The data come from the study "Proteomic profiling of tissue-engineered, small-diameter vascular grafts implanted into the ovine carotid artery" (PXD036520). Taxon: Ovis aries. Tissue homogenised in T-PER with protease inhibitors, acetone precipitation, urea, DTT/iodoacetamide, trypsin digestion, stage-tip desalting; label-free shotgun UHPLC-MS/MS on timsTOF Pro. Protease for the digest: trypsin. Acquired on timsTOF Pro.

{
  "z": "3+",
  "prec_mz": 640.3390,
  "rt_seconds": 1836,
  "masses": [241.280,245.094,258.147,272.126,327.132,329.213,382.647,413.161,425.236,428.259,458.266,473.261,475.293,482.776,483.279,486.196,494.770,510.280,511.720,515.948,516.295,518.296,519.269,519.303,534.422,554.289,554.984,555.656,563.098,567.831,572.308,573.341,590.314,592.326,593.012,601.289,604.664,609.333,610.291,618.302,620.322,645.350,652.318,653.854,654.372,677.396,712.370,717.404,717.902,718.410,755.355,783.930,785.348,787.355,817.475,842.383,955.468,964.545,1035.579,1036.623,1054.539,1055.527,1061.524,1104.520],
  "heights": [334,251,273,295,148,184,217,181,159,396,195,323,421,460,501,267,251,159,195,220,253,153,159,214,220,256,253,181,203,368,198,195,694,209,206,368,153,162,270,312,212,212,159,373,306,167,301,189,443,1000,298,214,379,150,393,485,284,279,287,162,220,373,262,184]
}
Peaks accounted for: 475.29 = y4, 590.31 = y5 +D, 718.41 = y6 +K, 817.48 = y7 +V, 964.55 = y8 +F, 482.78 = y8^2, 1035.58 = y9 +A, 518.30 = y9^2, 567.83 = y10^2 +V, 653.85 = y12^2 +GD, 717.90 = y13^2 +K, 785.35 = b7, 955.47 = b9 +VA, 329.21 = y3-H2O, 458.27 = y4-NH3, 572.31 = y5-H2O, 652.32 = b6-H2O, 272.13 = GDV internal, 483.28 = y8^2+i
Proposed sequence: C(+39.99)LVEKGDVAFVKDQTVK
Probability correct: 0.70
Competing matches: something unlisted, 0.30
Precursor neutral mass: 1917.995 Da